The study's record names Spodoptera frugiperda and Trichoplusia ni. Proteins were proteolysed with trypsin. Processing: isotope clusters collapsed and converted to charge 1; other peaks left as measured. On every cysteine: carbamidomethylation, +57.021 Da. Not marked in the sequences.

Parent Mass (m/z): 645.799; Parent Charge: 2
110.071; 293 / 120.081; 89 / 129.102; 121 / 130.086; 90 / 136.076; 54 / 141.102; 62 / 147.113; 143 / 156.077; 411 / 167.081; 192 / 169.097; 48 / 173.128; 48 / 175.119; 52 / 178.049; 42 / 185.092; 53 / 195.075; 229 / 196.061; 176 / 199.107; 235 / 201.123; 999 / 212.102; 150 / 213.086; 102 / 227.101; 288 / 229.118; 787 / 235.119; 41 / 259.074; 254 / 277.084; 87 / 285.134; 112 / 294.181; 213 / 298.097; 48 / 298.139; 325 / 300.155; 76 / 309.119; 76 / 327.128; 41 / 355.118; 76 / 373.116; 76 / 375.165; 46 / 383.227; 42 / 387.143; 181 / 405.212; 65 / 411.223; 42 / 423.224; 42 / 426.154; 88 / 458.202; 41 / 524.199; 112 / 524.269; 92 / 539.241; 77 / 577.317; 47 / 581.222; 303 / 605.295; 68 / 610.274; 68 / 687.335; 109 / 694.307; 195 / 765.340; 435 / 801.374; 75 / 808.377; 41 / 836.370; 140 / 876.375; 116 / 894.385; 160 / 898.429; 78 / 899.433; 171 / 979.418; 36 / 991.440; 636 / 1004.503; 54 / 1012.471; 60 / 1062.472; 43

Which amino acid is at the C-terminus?
That is histidine (H).

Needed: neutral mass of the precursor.
It is 1289.583 Da, since (m/z − 1.00728) × 2 gives that value.

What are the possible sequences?
DLAPEALGHCAH (confident, 99%)

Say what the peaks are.
156.08 [y1 +H]; 387.14 [y3 +CA]; 524.20 [y4 +H]; 581.22 [y5 +G]; 694.31 [y6 +L]; 765.34 [y7 +A]; 894.39 [y8 +E]; 991.44 [y9 +P]; 1062.47 [y10 +A]; 229.12 [b2 +DL]; 300.16 [b3 +A]; 876.38 [y8-18]; 201.12 [a2]; 141.10 [internal AP-28]; 169.10 [internal AP]; 199.11 [internal PE-28]; 227.10 [internal PE]; 298.10 [internal HC]; 298.14 [internal APE]; 355.12 [internal GHC]; 411.22 [internal LAPE]; 426.15 [internal GHCA]; 110.07 [imm H]

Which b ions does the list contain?
b2 and b3.

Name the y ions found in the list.
y1, y3, y4, y5, y6, y7, y8, y9 and y10.